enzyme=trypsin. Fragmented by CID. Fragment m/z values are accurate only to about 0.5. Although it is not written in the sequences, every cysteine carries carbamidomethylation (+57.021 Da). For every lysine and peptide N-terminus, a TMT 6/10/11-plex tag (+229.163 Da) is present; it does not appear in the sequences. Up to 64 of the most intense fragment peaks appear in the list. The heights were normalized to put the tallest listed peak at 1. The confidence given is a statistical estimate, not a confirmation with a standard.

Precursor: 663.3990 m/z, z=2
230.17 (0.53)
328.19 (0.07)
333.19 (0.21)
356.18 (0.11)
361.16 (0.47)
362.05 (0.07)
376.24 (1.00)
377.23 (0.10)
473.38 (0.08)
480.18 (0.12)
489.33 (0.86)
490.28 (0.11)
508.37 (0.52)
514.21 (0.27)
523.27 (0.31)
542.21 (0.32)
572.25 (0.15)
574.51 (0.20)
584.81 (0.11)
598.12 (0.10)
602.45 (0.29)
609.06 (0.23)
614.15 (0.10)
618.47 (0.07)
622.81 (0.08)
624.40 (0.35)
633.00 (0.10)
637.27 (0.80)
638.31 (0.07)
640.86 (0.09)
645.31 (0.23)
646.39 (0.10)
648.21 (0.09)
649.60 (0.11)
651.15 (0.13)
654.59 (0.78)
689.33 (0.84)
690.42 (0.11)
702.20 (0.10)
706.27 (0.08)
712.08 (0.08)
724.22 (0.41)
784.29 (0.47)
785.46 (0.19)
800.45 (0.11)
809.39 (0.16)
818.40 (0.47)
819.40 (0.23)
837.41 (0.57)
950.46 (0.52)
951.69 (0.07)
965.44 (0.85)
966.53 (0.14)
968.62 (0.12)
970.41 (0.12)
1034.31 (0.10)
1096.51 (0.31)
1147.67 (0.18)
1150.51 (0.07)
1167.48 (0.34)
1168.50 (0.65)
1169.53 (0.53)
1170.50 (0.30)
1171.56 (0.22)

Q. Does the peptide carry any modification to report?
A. The answer is no.

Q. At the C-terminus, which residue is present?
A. The residue is lysine (K).

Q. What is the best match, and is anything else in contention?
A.
1. MFESILK (0.99)

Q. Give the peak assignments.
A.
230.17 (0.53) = ?
328.19 (0.07) = ?
333.19 (0.21) = a1
356.18 (0.11) = ?
361.16 (0.47) = b1
362.05 (0.07) = b1 isotope
376.24 (1.00) = y1
377.23 (0.10) = y1 isotope
473.38 (0.08) = ?
480.18 (0.12) = a2
489.33 (0.86) = y2
490.28 (0.11) = ?
508.37 (0.52) = b2
514.21 (0.27) = ?
523.27 (0.31) = ?
542.21 (0.32) = ?
572.25 (0.15) = ?
574.51 (0.20) = ?
584.81 (0.11) = ?
598.12 (0.10) = ?
602.45 (0.29) = y3
609.06 (0.23) = ?
614.15 (0.10) = ?
618.47 (0.07) = ?
622.81 (0.08) = ?
624.40 (0.35) = ?
633.00 (0.10) = ?
637.27 (0.80) = b3
638.31 (0.07) = b3 isotope
640.86 (0.09) = ?
645.31 (0.23) = ?
646.39 (0.10) = ?
648.21 (0.09) = ?
649.60 (0.11) = ?
651.15 (0.13) = ?
654.59 (0.78) = parent-H2O²⁺
689.33 (0.84) = y4
690.42 (0.11) = y4 isotope
702.20 (0.10) = ?
706.27 (0.08) = b4-H2O
712.08 (0.08) = ?
724.22 (0.41) = b4
784.29 (0.47) = ?
785.46 (0.19) = ?
800.45 (0.11) = y5-H2O
809.39 (0.16) = a5
818.40 (0.47) = y5
819.40 (0.23) = ?
837.41 (0.57) = b5
950.46 (0.52) = b6
951.69 (0.07) = ?
965.44 (0.85) = y6
966.53 (0.14) = y6 isotope
968.62 (0.12) = ?
970.41 (0.12) = ?
1034.31 (0.10) = ?
1096.51 (0.31) = ?
1147.67 (0.18) = ?
1150.51 (0.07) = ?
1167.48 (0.34) = ?
1168.50 (0.65) = ?
1169.53 (0.53) = ?
1170.50 (0.30) = ?
1171.56 (0.22) = ?

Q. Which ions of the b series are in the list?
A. b1, b2, b3, b4, b5 and b6.

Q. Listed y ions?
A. y1, y2, y3, y4, y5 and y6.

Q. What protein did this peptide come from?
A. ATP-binding cassette sub-family C member 4 (ABCC4, O15439), residues 801 to 807.

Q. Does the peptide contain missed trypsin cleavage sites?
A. Zero missed sites.